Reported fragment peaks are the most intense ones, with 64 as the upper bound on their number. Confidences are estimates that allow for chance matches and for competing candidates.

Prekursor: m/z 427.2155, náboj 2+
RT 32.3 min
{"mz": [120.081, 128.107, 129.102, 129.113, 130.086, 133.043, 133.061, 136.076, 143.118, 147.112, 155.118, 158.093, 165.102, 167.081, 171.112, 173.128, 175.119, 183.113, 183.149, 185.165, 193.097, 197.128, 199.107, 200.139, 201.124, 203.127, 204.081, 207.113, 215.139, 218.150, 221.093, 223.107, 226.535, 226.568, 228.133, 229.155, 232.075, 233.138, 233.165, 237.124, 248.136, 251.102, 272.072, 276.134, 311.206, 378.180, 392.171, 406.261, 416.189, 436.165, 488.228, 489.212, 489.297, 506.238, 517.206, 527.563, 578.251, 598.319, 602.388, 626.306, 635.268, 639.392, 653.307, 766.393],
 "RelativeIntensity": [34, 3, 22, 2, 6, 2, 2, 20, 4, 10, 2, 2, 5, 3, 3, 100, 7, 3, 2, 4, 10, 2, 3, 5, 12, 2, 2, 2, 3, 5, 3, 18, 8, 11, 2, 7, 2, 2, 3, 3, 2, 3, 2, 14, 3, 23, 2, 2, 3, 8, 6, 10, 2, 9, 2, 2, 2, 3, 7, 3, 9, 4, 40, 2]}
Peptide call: SLFQC[Carbamidomethyl]AK
Assignment confidence: 99%
PTMs: carbamidomethylation on C5
Molecular formula: C37H60N10O11S
Calculated mass: 852.4164 Da
Error: +0.1 ppm
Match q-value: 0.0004
Measured neutral mass: 852.416 Da
Order not shown by the fragments: none
What each peak is: 147.112 (y(1)); 218.150 (y(2)); 378.180 (y(3)); 506.238 (y(4)); 653.307 (y(5)); 766.393 (y(6)); 201.124 (b(2)); 129.102 (y(1)-H2O); 130.086 (y(1)-NH3); 200.139 (y(2)-H2O); 488.228 (y(4)-H2O); 489.212 (y(4)-NH3); 183.113 (b(2)-H2O); 173.128 (a(2)); 204.081 (C[Carbamidomethyl]A-CO internal); 232.075 (C[Carbamidomethyl]A internal); 276.134 (FQ internal); 436.165 (FQC[Carbamidomethyl] internal); 120.081 (imm. F); 133.043 (imm. C(cam))

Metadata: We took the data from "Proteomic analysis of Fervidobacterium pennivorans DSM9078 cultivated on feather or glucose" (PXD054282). organism=Fervidobacterium pennivorans DSM 9078. The sample: strain: DSM 9078; genome: CP003260. Digest: trypsin. Spectra were acquired on Orbitrap Exploris 480.